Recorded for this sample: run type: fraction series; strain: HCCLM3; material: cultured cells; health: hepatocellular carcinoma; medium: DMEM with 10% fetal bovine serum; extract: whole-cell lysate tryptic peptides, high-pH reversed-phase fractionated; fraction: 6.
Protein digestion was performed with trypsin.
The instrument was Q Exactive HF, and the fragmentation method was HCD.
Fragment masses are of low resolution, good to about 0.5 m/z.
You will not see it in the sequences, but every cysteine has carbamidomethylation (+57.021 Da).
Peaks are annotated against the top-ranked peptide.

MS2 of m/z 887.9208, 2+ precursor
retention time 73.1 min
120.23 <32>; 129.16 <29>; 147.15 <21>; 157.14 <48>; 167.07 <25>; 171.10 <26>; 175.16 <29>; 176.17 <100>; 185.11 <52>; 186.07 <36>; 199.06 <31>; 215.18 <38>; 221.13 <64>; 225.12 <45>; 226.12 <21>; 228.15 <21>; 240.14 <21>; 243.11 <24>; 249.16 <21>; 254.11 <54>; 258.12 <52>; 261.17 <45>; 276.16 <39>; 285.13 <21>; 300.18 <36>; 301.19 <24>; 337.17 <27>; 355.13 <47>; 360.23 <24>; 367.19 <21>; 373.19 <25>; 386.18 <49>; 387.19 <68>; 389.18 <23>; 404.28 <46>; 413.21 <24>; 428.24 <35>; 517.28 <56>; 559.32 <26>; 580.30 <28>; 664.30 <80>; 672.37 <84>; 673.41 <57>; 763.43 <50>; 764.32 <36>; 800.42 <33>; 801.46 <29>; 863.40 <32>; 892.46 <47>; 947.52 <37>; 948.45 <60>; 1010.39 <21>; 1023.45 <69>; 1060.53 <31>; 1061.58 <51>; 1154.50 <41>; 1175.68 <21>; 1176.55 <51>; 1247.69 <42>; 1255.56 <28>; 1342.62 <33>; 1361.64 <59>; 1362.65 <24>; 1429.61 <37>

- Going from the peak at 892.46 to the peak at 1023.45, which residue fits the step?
  They sit 130.99 apart, and that matches methionine (M) (residue mass 131.04).

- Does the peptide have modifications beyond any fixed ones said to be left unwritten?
  No, none to report.

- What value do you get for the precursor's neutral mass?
  Using (m/z − 1.00728) × 2, the mass is 1773.827 Da.

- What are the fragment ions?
  147.15 (y1 +K), 276.16 (y2 +E), 404.28 (y3 +Q), 517.28 (y4 +L), 664.30 (y5 +F), 763.43 (y6 +V), 892.46 (y7 +E), 1023.45 (y8 +M), 1154.50 (y9 +M), 1255.56 (y10 +T), 1342.62 (y11 +S), 1429.61 (y12 +S), 249.16 (b2 +FT), 129.16 (y1-H2O), 221.13 (a2)

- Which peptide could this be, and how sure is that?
  FTPSSTMMEVFLQEK
Confidence: very strong
Alternatives: n/a

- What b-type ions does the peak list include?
  b2.

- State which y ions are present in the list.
  y1, y2, y3, y4, y5, y6, y7, y8, y9, y10, y11 and y12.

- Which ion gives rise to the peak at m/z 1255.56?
  Assignment for m/z 1255.56: y10, i.e. the last 10 residues (TMMEVFLQEK), charge 1+.

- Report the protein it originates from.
  Ubiquitin-associated protein 2-like (UBAP2L, Q14157), residues 424 to 438.